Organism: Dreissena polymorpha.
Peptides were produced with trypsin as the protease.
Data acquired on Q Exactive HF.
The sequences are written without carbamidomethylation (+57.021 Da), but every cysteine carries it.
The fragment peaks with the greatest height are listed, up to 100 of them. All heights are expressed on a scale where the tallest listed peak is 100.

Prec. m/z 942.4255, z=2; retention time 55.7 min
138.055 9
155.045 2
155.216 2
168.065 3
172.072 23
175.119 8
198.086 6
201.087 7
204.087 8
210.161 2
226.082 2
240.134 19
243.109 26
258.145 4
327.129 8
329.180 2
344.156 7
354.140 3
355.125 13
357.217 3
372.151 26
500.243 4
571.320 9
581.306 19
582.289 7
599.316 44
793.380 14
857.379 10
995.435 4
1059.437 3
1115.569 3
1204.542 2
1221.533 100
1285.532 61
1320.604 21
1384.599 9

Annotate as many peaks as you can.
175.119 y1+ +R
857.379 y5+
1059.437 y7+ +SD
1285.532 y9+ +PE
1384.599 y10+ +V
172.072 b2+ +GN
243.109 b3+ +A
372.151 b4+ +E
500.243 b5+ +K
599.316 b6+ +V
793.380 y5-CH4SO+
995.435 y7-CH4SO+
1221.533 y9-CH4SO+
1320.604 y10-CH4SO+
155.045 b2-NH3+
226.082 b3-NH3+
354.140 b4-H2O+
355.125 b4-NH3+
581.306 b6-H2O+
582.289 b6-NH3+
344.156 a4+
571.320 a6+
201.087 internal AE
240.134 internal EK-H2O
258.145 internal EK
329.180 internal AEK

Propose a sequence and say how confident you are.
GNAEKVPESDM[Oxidation]WWYR
Confidence: 99%
Runners-up: -

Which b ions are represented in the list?
b2, b3, b4, b5 and b6.

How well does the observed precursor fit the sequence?
The calculated m/z equals 942.4227; accordingly, the error equals +3.0 ppm.